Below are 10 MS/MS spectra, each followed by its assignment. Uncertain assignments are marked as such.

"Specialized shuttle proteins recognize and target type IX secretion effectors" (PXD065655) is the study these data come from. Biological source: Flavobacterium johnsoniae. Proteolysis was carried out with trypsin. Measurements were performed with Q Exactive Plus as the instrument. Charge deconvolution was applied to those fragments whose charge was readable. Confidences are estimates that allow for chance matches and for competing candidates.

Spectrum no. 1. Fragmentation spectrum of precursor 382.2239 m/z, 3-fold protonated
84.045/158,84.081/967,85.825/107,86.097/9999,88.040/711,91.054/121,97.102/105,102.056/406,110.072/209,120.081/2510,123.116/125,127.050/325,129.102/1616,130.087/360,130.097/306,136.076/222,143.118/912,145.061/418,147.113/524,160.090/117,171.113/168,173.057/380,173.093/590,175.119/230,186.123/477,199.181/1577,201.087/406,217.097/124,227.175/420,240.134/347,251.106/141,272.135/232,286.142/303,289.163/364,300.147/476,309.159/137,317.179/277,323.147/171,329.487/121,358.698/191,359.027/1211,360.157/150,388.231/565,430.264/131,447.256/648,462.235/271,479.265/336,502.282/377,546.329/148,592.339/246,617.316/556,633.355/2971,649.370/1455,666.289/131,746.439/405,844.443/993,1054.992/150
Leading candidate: DGLLISVKD(cam)K (40%); or DGLLISVK(cam)DK (35%); or something else (25%)
Too few site-determining ions to place the modification firmly.
Observed mass: 1143.650 Da
Peaks accounted for, assuming the first:
| m/z | ion |
|---|---|
| 84.081 | imm K-NH3 |
| 86.097 | imm L/I |
| 88.040 | a1 |
| 129.102 | y1-H2O |
| 130.087 | y1-NH3 |
| 143.118 | internal-GL-CO |
| 145.061 | a2 |
| 147.113 | y1 |
| 171.113 | internal-GL |
| 173.057 | b2 |
| 199.181 | internal-LL-CO |
| 227.175 | internal-LL |
| 286.142 | b3 |
| 317.179 | y5++ |
| 430.264 | y7++ |
| 447.256 | y3 |
| 546.329 | y4 |
| 633.355 | y5 |
| 746.439 | y6 |

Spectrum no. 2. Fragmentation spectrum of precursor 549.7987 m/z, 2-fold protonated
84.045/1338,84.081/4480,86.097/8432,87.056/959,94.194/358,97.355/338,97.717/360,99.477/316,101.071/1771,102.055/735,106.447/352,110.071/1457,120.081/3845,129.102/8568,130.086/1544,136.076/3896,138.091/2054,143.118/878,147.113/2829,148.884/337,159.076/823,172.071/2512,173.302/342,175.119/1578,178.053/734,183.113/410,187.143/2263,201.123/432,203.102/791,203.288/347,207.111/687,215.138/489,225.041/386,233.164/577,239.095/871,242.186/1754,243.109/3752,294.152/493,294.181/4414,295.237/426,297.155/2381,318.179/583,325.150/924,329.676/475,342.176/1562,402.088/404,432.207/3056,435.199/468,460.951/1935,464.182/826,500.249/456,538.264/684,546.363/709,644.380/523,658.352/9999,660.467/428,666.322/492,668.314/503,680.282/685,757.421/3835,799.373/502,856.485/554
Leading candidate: GNAVVPLTGS(fo)R (50%); or GNAVVPLT(fo)GSR (40%); or something else (10%)
Too few site-determining ions to place the modification firmly.
Observed mass: 1097.583 Da
Peaks accounted for, assuming the first:
| m/z | ion |
|---|---|
| 86.097 | imm L/I |
| 87.056 | imm N |
| 172.071 | b2 |
| 175.119 | y1 |
| 243.109 | b3 |
| 325.150 | b4-NH3 |
| 329.676 | y6++ |
| 342.176 | b4 |
| 658.352 | y6 |
| 757.421 | y7 |
| 856.485 | y8 |

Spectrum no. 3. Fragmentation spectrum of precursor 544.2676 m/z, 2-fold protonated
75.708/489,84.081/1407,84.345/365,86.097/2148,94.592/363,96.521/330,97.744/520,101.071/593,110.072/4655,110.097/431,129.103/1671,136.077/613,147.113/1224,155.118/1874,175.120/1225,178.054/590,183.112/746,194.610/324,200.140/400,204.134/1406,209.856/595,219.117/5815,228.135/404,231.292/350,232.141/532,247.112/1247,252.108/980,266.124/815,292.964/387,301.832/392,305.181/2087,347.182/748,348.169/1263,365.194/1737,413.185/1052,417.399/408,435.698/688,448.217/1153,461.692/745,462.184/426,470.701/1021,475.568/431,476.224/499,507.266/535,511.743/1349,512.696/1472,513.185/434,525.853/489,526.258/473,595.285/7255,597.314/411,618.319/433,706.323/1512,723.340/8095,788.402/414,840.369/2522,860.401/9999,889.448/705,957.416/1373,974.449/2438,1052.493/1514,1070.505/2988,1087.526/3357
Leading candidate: LNHQFTD(cam)R (75%); or something else (25%)
Observed mass: 1086.521 Da
Peaks accounted for:
| m/z | ion |
|---|---|
| 86.097 | imm L/I |
| 101.071 | imm Q |
| 110.072 | imm H |
| 175.120 | y1 |
| 200.140 | a2 |
| 228.135 | b2 |
| 252.108 | internal-NH |
| 266.124 | internal-HQ |
| 347.182 | b3-H2O |
| 348.169 | b3-NH3 |
| 365.194 | b3 |
| 448.217 | y3 |
| 476.224 | b4-NH3 |
| 595.285 | y4 |
| 706.323 | y5-NH3 |
| 723.340 | y5 |
| 860.401 | y6 |
| 957.416 | y7-NH3 |
| 974.449 | y7 |
| 1087.526 | parent |

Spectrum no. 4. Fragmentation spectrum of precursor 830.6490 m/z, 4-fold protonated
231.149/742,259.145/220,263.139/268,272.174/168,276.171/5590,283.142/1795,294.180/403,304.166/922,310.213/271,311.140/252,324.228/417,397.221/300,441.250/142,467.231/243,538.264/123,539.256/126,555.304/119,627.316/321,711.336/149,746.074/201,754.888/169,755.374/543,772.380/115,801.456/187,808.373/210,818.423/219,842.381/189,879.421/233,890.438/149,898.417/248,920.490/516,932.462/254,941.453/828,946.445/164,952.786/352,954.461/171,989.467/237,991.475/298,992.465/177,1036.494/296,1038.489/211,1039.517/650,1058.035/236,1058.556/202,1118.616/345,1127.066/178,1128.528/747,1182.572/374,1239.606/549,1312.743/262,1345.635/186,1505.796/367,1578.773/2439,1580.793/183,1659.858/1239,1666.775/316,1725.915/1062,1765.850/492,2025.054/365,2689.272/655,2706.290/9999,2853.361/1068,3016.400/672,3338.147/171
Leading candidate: (cam)-FVYFPDENHWVLHPQNAQVWQGEFFK (40%); or something else (60%)
Observed mass: 3318.567 Da
Peaks accounted for:
| m/z | ion |
|---|---|
| 263.139 | internal-VY |
| 276.171 | a2 |
| 283.142 | internal-YF-CO |
| 294.180 | y2 |
| 304.166 | b2 |
| 311.140 | internal-YF |
| 441.250 | y3 |
| 467.231 | b3 |
| 539.256 | internal-PQNAQ |
| 627.316 | y5 |
| 755.374 | y6 |
| 808.373 | b6-H2O |
| 941.453 | y7 |
| 1578.773 | y13 |
| 2689.272 | y22-NH3 |
| 2706.290 | y22 |
| 2853.361 | y23 |
| 3016.400 | y24 |

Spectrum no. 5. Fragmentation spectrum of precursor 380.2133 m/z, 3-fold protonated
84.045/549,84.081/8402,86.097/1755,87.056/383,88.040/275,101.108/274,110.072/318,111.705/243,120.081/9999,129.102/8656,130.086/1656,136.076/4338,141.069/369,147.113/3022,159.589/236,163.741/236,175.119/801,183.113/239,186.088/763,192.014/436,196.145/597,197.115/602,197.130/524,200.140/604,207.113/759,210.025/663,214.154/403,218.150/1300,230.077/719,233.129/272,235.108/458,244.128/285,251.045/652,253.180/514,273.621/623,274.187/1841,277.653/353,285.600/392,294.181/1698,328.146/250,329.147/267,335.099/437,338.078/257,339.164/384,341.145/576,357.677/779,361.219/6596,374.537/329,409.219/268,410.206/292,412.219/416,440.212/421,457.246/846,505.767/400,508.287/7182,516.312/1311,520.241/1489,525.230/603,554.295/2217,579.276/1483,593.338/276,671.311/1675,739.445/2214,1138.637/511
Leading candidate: KN(deam)NVKPYFK (95%)
Observed mass: 1137.618 Da
Peaks accounted for:
| m/z | ion |
|---|---|
| 84.081 | imm K-NH3 |
| 87.056 | imm N |
| 101.108 | a1 |
| 120.081 | imm F |
| 129.102 | y1-H2O |
| 130.086 | y1-NH3 |
| 136.076 | imm Y |
| 147.113 | y1 |
| 244.128 | b2 |
| 277.653 | y4++ |
| 294.181 | y2 |
| 329.147 | internal-N(deam)NV |
| 341.145 | b3-NH3 |
| 374.537 | parent-NH3+++ |
| 440.212 | b4-NH3 |
| 457.246 | b4 |
| 505.767 | y8++ |
| 554.295 | y4 |

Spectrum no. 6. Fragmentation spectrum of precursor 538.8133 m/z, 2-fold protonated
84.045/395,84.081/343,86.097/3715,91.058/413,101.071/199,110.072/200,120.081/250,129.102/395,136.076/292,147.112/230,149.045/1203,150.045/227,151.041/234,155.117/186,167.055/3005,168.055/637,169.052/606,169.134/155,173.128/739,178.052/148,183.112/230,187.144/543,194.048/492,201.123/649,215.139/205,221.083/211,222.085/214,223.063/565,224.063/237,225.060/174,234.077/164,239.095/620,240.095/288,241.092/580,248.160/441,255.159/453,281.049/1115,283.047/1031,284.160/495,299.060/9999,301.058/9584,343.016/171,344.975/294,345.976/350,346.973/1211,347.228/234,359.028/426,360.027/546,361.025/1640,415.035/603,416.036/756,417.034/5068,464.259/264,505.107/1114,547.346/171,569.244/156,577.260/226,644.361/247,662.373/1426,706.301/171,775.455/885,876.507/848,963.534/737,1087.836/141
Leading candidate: LSTLS(fo)SLVTK (70%); or something else (30%)
Observed mass: 1075.612 Da
Peaks accounted for:
| m/z | ion |
|---|---|
| 84.081 | imm K-NH3 |
| 86.097 | imm L/I |
| 129.102 | y1-H2O |
| 147.112 | y1 |
| 173.128 | a2 |
| 183.112 | b2-H2O |
| 201.123 | b2 |
| 248.160 | y2 |
| 284.160 | b3-H2O |
| 347.228 | y3 |
| 547.346 | y5 |
| 644.361 | y6-H2O |
| 662.373 | y6 |
| 775.455 | y7 |
| 876.507 | y8 |
| 963.534 | y9 |

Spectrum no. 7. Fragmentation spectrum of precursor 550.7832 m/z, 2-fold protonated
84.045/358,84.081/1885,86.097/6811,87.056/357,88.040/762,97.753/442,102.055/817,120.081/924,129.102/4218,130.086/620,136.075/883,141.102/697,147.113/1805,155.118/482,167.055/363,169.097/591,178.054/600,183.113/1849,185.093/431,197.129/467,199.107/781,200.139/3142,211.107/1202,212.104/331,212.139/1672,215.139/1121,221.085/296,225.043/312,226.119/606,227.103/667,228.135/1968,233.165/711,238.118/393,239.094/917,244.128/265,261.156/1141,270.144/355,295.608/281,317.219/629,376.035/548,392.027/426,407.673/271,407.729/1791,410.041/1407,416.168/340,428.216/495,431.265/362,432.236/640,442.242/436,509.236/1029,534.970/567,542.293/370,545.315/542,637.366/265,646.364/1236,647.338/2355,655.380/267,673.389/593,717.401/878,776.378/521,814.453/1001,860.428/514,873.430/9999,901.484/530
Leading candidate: LNPESQN(deam)GIK (75%); or LNPESQ(deam)NGIK (25%)
Too few site-determining ions to place the modification firmly.
Observed mass: 1099.552 Da
Peaks accounted for, assuming the first:
| m/z | ion |
|---|---|
| 84.045 | imm E-H2O |
| 84.081 | imm K-NH3 |
| 86.097 | imm L/I |
| 87.056 | imm N |
| 102.055 | imm E |
| 129.102 | y1-H2O |
| 130.086 | y1-NH3 |
| 147.113 | y1 |
| 199.107 | internal-PE-CO |
| 200.139 | a2 |
| 211.107 | b2-NH3 |
| 212.104 | internal-NP |
| 227.103 | internal-PE |
| 228.135 | b2 |
| 317.219 | y3 |
| 428.216 | y8-H2O++ |
| 647.338 | y6 |
| 776.378 | y7 |
| 873.430 | y8 |

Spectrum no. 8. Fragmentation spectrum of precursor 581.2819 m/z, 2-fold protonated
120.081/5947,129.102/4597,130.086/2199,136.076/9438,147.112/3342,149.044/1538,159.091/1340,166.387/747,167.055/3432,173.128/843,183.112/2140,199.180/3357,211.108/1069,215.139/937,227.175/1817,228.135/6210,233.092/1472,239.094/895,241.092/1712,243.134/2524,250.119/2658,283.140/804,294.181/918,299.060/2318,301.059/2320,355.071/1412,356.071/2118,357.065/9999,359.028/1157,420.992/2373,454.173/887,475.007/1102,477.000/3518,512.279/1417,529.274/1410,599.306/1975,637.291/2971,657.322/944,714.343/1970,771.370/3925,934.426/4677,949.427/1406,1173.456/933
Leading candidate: LNYGN(deam)SFAFK (98%)
Observed mass: 1160.549 Da
Peaks accounted for:
| m/z | ion |
|---|---|
| 120.081 | imm F |
| 129.102 | y1-H2O |
| 130.086 | y1-NH3 |
| 136.076 | imm Y |
| 147.112 | y1 |
| 211.108 | b2-NH3 |
| 228.135 | b2 |
| 294.181 | y2 |
| 512.279 | y4 |
| 714.343 | y6 |
| 771.370 | y7 |
| 934.426 | y8 |

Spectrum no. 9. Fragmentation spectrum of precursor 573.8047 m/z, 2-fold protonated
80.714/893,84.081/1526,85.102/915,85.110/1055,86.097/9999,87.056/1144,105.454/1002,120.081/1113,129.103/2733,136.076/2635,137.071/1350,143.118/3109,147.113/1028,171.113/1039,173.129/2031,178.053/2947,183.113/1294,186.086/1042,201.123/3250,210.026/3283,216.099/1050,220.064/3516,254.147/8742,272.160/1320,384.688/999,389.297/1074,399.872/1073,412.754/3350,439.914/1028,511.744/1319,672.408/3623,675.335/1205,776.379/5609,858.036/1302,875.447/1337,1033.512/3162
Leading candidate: ISAVTDS(fo)QLGK (80%); or something else (20%)
Observed mass: 1145.595 Da
Peaks accounted for:
| m/z | ion |
|---|---|
| 84.081 | imm K-NH3 |
| 86.097 | imm L/I |
| 129.103 | y1-H2O |
| 143.118 | internal-AV-CO |
| 147.113 | y1 |
| 171.113 | internal-AV |
| 173.129 | a2 |
| 183.113 | b2-H2O |
| 201.123 | b2 |
| 254.147 | b3-H2O |
| 272.160 | b3 |
| 675.335 | y6 |
| 776.379 | y7 |
| 875.447 | y8 |
| 1033.512 | y10 |

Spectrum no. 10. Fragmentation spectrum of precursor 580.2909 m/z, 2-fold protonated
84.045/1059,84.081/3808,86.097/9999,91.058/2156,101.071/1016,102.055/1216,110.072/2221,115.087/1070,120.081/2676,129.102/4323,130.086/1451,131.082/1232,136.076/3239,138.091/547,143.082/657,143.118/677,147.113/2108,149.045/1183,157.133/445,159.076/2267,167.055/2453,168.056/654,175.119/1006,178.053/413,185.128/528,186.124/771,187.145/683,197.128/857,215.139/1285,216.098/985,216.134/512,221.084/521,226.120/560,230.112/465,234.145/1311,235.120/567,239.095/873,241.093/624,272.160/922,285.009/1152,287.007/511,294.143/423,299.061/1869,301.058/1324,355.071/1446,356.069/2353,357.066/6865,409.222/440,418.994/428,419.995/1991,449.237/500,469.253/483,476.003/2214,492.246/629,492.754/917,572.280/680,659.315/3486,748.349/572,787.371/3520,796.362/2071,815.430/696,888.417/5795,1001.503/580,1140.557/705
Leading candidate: SALTQSYSFR (99%)
Observed mass: 1158.567 Da
Peaks accounted for:
| m/z | ion |
|---|---|
| 84.045 | imm Q-NH3 |
| 86.097 | imm L/I |
| 101.071 | imm Q |
| 120.081 | imm F |
| 131.082 | a2 |
| 136.076 | imm Y |
| 159.076 | b2 |
| 175.119 | y1 |
| 272.160 | b3 |
| 409.222 | y3 |
| 492.246 | y8-H2O++ |
| 572.280 | y4 |
| 659.315 | y5 |
| 787.371 | y6 |
| 888.417 | y7 |
| 1001.503 | y8 |